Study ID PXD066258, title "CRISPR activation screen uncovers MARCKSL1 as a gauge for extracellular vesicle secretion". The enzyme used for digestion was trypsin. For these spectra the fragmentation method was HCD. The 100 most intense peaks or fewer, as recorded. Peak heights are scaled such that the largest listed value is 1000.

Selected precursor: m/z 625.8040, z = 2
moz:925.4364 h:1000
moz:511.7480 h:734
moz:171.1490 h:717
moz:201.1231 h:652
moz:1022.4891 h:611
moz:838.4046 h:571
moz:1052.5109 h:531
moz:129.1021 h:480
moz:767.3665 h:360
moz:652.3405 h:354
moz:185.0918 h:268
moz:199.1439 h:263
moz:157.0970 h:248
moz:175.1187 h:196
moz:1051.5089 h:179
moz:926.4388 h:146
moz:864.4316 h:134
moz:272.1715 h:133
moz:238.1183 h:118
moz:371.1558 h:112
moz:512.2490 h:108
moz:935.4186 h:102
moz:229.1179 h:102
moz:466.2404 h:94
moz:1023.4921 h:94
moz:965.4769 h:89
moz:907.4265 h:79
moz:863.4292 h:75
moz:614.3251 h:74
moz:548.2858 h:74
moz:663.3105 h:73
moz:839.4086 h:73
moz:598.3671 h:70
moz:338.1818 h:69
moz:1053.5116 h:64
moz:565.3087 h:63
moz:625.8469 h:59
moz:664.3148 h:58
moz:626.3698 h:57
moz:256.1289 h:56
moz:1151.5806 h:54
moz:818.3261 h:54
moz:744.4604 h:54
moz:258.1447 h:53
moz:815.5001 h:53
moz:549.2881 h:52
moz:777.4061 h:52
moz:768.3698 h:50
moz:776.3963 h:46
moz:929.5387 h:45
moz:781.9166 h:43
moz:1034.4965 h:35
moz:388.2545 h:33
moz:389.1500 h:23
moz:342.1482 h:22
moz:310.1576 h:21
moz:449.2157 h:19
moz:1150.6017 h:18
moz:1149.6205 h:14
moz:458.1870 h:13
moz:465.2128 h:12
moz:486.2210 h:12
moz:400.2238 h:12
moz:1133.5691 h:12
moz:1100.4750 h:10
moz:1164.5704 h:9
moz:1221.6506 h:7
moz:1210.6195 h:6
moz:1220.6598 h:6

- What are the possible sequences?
  DLPSADSVQYR [0.99]

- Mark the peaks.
  175.1187 = y1, 338.1818 = y2, 466.2404 = y3, 565.3087 = y4, 652.3405 = y5, 767.3665 = y6, 838.4046 = y7, 925.4364 = y8, 1022.4891 = y9, 511.7480 = y9 2+, 229.1179 = b2, 449.2157 = y3-NH3, 548.2858 = y4-NH3, 907.4265 = y8-H2O, 201.1231 = a2, 157.0970 = int PS-CO, 185.0918 = int PS, 238.1183 = int PSA-H2O, 256.1289 = int PSA, 371.1558 = int PSAD, 458.1870 = int PSADS, 512.2490 = y9 2+ 13C, 549.2881 = y4-NH3 13C, 768.3698 = y6 13C, 839.4086 = y7 13C, 926.4388 = y8 13C, 1023.4921 = y9 13C

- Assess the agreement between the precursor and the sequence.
  The calculated m/z equals 625.8042; accordingly, the error equals -0.3 ppm.